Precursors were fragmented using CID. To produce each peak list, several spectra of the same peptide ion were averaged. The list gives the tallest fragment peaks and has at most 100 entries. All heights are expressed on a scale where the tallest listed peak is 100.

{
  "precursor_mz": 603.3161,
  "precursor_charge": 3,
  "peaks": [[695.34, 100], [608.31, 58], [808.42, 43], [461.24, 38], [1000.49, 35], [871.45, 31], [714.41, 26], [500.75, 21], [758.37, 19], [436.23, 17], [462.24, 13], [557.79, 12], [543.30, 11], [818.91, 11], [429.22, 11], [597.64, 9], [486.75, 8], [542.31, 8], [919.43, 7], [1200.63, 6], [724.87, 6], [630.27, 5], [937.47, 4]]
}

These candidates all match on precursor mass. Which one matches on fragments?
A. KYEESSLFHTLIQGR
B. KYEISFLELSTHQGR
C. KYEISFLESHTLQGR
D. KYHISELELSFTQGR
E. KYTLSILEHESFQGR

D: KYHISELELSFTQGR.

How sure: near certain, 99%
Peaks accounted for:
461.24	y4
608.31	y5
695.34	y6
808.42	y7
937.47	y8
429.22	b3
542.31	b4
758.37	b6
871.45	b7
436.23	b7++
1000.49	b8
500.75	b8++
1200.63	b10
724.87	b12++
919.43	y8-H2O
597.64	p-NH3+++
462.24	y4 13C